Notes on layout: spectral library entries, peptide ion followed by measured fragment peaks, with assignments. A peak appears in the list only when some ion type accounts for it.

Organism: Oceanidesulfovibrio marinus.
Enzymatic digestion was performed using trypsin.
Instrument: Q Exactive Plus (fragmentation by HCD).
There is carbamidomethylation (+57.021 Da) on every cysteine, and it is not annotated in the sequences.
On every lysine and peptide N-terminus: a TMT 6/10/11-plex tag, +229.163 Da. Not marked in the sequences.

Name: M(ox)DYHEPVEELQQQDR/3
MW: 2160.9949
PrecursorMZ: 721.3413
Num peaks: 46
101.071 5 immonium Q
102.055 11 immonium E
110.071 86 immonium H
169.133 71 int(PV-CO)
175.119 46 y1+
197.128 36 int(PV)
229.118 8 int(VE)
230.170 5 intact tag
259.092 6 int(EE)
267.108 8 int(HE)
290.145 10 y2+
301.129 20 int(YH)
326.170 23 int(EPV)
396.680 100 b4++
418.204 14 y3+
428.233 48 b2-CH4SO+
430.171 18 int(YHE)
455.213 20 int(EPVE)
461.201 88 b5++
492.232 41 b2+
509.728 29 b6++
546.262 29 y4+
559.262 12 b7++
568.297 5 int(PVEEL)
591.296 25 b3-CH4SO+
612.798 6 y10-NH3++
621.309 38 y10++
623.783 8 b8++
655.295 39 b3+
657.297 11 y5-NH3+
674.320 37 y5+
688.303 15 b9++
700.004 17 prec-CH4SO+++
715.334 6 prec-H2O+++
728.355 25 b4-CH4SO+
787.404 33 y6+
792.354 25 b4+
857.398 47 b5-CH4SO+
893.401 7 y14++
916.447 33 y7+
921.395 38 b5+
1027.477 7 y8-H2O+
1045.490 63 y8+
1144.558 18 y9+
1241.610 97 y10+
1370.650 8 y11+
Estimated probability: 99%

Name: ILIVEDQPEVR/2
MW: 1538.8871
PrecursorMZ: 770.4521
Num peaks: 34
157.109 2 y1-H2O+
158.092 4 y1-NH3+
175.119 31 y1+
227.102 8 int(PE)
230.170 57 intact tag
244.093 2 int(DQ)
257.161 5 y2-NH3+
274.187 56 y2+
315.259 39 a1+
326.171 4 int(PEV)
343.253 63 b1+
344.143 2 int(VED)
428.342 3 a2+
456.337 49 b2+
483.256 10 y4-NH3+
500.282 11 y4+
541.428 2 a3+
569.421 36 b3+
610.331 13 y5-H2O+
611.313 12 y5-NH3+
628.340 100 y5+
668.490 17 b4+
743.367 13 y6+
761.448 4 prec-H2O++
761.945 6 prec-H2O++ iso1
797.534 14 b5+
872.409 10 y7+
912.560 64 b6+
971.480 20 y8+
1012.625 3 a7+
1040.619 16 b7+
1084.563 19 y9+
1197.646 33 y10+
1266.713 8 b9+
Estimated probability: 99%